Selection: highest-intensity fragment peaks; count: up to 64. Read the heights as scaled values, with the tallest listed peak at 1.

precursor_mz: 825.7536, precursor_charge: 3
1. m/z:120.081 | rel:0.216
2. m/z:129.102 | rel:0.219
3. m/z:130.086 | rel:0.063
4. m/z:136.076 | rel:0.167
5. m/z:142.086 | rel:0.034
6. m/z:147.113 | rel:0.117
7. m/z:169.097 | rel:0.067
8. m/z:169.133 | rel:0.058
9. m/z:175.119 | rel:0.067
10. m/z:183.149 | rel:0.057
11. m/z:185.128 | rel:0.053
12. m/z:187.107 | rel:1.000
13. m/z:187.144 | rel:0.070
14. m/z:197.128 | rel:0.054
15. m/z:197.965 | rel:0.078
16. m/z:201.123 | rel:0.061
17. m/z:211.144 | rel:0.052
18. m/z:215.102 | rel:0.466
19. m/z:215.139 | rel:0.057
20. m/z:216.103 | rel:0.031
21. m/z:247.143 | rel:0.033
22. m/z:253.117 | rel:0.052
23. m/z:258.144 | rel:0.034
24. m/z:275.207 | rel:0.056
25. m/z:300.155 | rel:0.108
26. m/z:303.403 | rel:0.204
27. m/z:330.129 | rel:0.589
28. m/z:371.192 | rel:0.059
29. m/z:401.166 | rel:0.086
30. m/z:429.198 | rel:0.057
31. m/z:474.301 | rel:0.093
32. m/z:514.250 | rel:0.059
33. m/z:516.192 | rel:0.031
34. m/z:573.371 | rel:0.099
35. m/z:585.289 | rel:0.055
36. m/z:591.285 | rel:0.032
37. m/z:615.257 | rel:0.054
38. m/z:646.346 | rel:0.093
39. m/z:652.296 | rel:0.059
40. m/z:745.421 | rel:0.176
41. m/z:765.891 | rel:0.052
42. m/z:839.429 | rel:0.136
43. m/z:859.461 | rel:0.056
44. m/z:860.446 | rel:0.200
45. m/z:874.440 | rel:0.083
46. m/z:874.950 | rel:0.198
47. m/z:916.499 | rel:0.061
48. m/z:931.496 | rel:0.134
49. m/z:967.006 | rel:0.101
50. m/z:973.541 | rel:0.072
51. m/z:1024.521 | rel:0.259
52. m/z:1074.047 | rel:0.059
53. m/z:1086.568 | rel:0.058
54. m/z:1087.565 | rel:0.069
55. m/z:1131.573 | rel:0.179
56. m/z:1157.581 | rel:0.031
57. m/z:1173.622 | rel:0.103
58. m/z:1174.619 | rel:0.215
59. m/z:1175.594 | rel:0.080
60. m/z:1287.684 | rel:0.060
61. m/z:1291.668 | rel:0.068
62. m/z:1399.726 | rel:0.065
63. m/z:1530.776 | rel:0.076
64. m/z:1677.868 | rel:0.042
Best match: DVDVDALAFDQLSNLNGDVAQKK [near certain]
Modifications: none | Chemical formula: C106H171N29O39 | Theoretical neutral mass: 2474.2289 Da | Precursor error: +4.1 ppm | Share of listed intensity explained: 50% | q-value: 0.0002 | Observed mass: 2474.239 Da | Order not shown by the fragments: D1-V2, D5-A6, L7-L12, S13-L15, G17-D18, A20-Q21
Assigned peaks: 120.081 [Imm-F], 129.102 [y1-H2O], 130.086 [y1-NH3], 147.113 [y1], 185.128 [internal AL], 187.107 [a2], 201.123 [internal LS], 215.102 [b2], 275.207 [y2], 300.155 [internal DAL], 330.129 [b3], 371.192 [internal DALA], 401.166 [internal DVDA], 429.198 [b4], 474.301 [y4], 573.371 [y5], 615.257 [b6], 745.421 [y7], 859.461 [y8], 1173.622 [y11]

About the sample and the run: Digestion protease: trypsin. Fragmentation used: HCD.